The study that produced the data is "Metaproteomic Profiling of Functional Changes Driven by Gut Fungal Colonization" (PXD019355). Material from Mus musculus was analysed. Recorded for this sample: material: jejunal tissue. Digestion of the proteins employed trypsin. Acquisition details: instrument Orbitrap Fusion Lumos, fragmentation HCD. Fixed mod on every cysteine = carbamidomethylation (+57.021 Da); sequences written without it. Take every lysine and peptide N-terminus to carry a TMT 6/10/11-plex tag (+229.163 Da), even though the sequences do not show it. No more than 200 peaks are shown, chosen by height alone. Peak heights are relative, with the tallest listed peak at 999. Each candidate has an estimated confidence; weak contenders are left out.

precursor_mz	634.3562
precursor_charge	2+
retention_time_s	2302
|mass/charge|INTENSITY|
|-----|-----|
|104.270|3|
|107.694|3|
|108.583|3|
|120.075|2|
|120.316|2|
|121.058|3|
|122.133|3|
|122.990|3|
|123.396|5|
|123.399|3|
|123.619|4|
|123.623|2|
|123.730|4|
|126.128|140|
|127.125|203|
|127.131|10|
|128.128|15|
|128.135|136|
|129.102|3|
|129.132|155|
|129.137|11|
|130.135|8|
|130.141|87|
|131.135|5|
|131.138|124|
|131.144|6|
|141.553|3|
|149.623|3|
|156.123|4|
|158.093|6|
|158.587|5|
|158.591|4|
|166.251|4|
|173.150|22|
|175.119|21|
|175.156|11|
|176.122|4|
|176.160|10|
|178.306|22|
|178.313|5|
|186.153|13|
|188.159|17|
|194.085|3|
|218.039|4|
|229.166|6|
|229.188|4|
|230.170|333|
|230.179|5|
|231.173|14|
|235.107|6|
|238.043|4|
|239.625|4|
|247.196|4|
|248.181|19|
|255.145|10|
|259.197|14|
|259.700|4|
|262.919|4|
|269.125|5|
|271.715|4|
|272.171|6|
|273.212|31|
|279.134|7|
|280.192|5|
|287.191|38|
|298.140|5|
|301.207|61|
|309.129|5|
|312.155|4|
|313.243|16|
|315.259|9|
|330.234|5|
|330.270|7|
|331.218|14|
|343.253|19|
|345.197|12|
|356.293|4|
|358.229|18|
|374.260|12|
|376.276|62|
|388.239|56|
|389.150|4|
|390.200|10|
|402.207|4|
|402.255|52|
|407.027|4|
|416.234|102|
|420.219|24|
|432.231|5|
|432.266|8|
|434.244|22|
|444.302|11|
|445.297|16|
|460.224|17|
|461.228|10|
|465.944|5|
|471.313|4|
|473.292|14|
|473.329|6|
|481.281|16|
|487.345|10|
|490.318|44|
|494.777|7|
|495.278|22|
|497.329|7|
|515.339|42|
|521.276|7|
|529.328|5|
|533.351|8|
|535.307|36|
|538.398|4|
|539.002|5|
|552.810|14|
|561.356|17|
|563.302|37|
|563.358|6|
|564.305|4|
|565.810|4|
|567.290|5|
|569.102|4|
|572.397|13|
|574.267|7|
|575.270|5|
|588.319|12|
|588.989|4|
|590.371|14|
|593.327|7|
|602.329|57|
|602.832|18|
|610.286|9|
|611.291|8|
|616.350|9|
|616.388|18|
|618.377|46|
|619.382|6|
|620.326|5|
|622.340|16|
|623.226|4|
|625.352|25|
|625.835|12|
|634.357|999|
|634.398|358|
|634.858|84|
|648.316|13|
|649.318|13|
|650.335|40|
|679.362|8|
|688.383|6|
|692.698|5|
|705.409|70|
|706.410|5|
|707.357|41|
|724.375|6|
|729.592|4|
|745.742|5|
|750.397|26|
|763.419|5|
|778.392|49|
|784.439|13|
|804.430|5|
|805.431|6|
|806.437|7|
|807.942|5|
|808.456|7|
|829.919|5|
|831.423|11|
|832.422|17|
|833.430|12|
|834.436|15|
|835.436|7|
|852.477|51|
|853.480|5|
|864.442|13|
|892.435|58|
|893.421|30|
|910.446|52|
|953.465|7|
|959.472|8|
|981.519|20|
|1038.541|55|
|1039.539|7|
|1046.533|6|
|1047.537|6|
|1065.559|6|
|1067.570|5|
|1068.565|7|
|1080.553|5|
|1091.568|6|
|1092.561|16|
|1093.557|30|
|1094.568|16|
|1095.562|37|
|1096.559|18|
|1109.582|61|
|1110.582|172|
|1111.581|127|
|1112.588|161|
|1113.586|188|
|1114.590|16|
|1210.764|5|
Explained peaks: 126.128 (tag reporter), 127.125 (tag reporter), 127.131 (tag reporter), 128.128 (tag reporter), 128.135 (tag reporter), 129.132 (tag reporter), 129.137 (tag reporter), 130.135 (tag reporter), 130.141 (tag reporter), 131.135 (tag reporter), 131.138 (tag reporter), 131.144 (tag reporter), 230.170 (whole tag), 231.173 (whole tag+i), 259.197 (a1), 287.191 (b1), 376.276 (y1), 388.239 (a2), 416.234 (b2), 473.292 (y2-NH3), 490.318 (y2), 535.307 (a3), 561.356 (y3), 563.302 (b3), 564.305 (b3+i), 618.377 (y4), 619.382 (y4+i), 622.340 (a4), 625.352 (prec-H2O^2), 634.357 (prec^2), 634.858 (prec^2+i), 650.335 (b4), 679.362 (a5), 688.383 (y5-NH3), 705.409 (y5), 706.410 (y5+i), 707.357 (b5), 750.397 (a6), 778.392 (b6), 852.477 (y6), 853.480 (y6+i), 864.442 (a7), 892.435 (b7), 981.519 (y7)
Top hit: GEFSGANK
P(correct): 99%
Other contenders: none
Modifications: only the fixed ones; Species: Mus musculus; Specificity: one end was not made by the enzyme